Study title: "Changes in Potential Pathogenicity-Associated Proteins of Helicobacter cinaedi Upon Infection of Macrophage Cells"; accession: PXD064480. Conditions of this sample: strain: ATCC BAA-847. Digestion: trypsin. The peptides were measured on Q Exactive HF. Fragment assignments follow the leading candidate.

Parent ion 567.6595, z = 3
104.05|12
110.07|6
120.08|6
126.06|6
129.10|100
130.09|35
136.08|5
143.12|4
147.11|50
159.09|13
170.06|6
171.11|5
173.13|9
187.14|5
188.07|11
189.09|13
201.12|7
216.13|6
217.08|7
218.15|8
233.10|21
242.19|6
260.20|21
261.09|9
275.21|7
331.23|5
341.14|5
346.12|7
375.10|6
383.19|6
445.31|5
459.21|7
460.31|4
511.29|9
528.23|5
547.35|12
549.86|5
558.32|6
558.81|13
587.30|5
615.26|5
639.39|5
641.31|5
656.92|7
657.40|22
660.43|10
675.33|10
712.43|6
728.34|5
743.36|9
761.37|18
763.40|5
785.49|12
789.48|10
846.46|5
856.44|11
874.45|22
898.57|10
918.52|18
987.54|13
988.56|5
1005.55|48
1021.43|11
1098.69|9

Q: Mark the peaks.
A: 104.05: imm. M | 129.10: y1-H2O | 130.09: y1-NH3 | 147.11: y1 | 233.10: a2 | 261.09: b2 | 275.21: y2 | 445.31: y4 | 511.29: int. PDAVK | 656.92: y12^2+ | 657.40: y6 | 712.43: y13-NH3^2+ | 785.49: y7 | 898.57: y8 | 1098.69: y10

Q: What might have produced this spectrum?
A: {"MEQTLSIIKPDAVKK": "99%"}

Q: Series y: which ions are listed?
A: y1, y2, y4, y6, y7, y8, y10 and y12.

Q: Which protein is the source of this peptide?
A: Nucleoside diphosphate kinase (ndk, A0AAI8MPC8), residues 1 to 15.